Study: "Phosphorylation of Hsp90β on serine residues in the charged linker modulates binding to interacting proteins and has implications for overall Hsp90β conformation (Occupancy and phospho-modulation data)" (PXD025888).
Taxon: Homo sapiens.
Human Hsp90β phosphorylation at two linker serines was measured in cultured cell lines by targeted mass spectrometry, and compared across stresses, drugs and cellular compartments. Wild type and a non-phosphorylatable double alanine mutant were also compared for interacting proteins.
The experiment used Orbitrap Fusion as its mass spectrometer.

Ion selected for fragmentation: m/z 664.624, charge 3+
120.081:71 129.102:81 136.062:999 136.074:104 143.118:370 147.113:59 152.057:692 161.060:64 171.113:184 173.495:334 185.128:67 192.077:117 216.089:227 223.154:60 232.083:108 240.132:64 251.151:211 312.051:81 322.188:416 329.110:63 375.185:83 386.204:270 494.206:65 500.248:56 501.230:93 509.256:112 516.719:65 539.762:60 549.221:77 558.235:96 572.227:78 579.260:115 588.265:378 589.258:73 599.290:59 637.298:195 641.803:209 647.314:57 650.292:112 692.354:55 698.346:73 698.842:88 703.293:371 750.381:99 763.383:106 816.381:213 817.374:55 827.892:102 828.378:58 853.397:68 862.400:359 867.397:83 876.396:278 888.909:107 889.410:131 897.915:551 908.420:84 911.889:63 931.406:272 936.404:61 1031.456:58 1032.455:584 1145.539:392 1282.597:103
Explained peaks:
1032.46 y9+
897.92 y17-H3PO4++
1145.54 y10+
588.27 y5+
703.29 y6+
143.12 a2+
862.40 y16-H3PO4++
931.41 y8+
386.20 y3+
816.38 y7+
251.15 int(LH)
641.80 y11++
171.11 b2+
1282.60 y11+
827.89 y15++
501.23 y4+
698.84 y12++ isotope
375.19 b8-H3PO4++
589.26 y5+ isotope
698.35 y12++
185.13 y1+
240.13 b3-H3PO4+
223.15 int(LH-CO)
539.76 b11-H3PO4++
817.37 y7+ isotope
Leading candidate: VAS(+79.97)GSDLHLTDIDSDSNR(+10.01)
Est. probability: 75%
Close rivals: VASGS(+79.97)DLHLTDIDSDSNR(+10.01) - 25%
Protein match: Unconventional myosin-XVIIIa (MYO18A, Q92614) | Residues: 70-87 | Organism: Homo sapiens | Measured neutral mass: 1990.850 Da